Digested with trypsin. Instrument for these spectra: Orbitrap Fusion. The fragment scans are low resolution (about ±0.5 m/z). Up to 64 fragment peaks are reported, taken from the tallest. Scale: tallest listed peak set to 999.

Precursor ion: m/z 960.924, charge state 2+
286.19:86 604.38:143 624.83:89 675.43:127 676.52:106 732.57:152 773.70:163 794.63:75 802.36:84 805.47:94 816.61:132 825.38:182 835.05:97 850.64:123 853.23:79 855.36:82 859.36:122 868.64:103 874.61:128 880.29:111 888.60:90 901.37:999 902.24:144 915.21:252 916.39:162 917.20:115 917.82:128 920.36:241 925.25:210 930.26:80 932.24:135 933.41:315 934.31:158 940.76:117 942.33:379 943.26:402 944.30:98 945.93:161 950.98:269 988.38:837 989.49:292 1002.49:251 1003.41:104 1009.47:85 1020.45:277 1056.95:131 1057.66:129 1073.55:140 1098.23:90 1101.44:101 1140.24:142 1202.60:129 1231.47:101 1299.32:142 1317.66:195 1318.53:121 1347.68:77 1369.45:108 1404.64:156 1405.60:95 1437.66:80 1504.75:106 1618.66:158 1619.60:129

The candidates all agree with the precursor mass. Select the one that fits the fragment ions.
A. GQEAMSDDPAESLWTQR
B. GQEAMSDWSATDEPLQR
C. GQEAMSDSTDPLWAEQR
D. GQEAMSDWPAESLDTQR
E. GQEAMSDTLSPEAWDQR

Answer: E
Matches among the b and y ions: 8 for A, 7 for B, 8 for C, 9 for D and 13 for E.

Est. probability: 99%
Labelled peaks:
  286.19 y2-NH3+
  604.38 y4+ or b6+
  675.43 y5+
  794.63 y14-H2O++
  802.36 b8-H2O+
  868.64 y15++
  901.37 y7+
  902.24 y7+ isotope
  933.41 b9+
  934.31 b9+ isotope
  988.38 y8+
  989.49 y8+ isotope
  1002.49 b10-H2O+
  1020.45 b10+
  1101.44 y9+
  1202.60 y10+
  1317.66 y11+
  1318.53 y11+ isotope
  1404.64 y12+
  1405.60 y12+ isotope
  1618.66 b15+
  1619.60 b15+ isotope